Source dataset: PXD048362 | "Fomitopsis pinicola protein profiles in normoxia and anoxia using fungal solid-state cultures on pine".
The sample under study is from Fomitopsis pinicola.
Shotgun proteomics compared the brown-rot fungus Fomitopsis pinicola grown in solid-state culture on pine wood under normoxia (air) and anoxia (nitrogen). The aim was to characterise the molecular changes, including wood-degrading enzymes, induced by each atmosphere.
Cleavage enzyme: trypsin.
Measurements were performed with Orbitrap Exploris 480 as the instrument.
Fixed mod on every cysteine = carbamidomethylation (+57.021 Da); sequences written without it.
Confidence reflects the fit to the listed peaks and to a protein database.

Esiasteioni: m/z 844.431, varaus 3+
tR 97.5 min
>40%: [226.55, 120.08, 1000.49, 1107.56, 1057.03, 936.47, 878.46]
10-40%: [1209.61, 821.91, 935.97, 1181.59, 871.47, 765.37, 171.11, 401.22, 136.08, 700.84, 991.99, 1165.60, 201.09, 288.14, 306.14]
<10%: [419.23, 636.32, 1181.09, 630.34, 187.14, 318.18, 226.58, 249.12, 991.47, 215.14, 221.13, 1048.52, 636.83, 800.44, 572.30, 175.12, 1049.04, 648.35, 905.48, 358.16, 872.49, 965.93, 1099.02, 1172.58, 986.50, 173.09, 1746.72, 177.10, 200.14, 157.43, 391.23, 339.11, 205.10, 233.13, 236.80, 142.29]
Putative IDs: {"IGFTLEDLLEEERDAGLGNGGLGR": "very high"}
PTMs: none
Explained intensity: 76%
Backbone bonds with an ion: 16 of 23
Protein match: Alpha-1,4 glucan phosphorylase (FOMPIDRAFT_1124792, S8FLU7)
Labelled peaks: [(175.12, "y1+"), (630.34, "y7+"), (800.44, "y9+"), (871.47, "y10+"), (986.50, "y11+"), (636.32, "y13++"), (700.84, "y14++"), (765.37, "y15++"), (821.91, "y16++"), (878.46, "y17++"), (935.97, "y18++"), (1000.49, "y19++"), (1057.03, "y20++"), (1107.56, "y21++"), (1181.09, "y22++"), (1209.61, "y23++"), (171.11, "b2+"), (318.18, "b3+"), (419.23, "b4+"), (991.47, "y19-H2O++"), (991.99, "y19-NH3++"), (1048.52, "y20-NH3++"), (1099.02, "y21-NH3++"), (1172.58, "y22-NH3++"), (401.22, "b4-H2O+"), (391.23, "a4+"), (177.10, "int. GF-CO"), (187.14, "int. TL-CO"), (205.10, "int. GF"), (215.14, "int. TL"), (221.13, "int. FT-CO"), (249.12, "int. FT"), (288.14, "int. GFT-H2O"), (306.14, "int. GFT"), (358.16, "int. LED"), (120.08, "immonium F"), (936.47, "y18++ M+1"), (1181.59, "y22++ M+1")]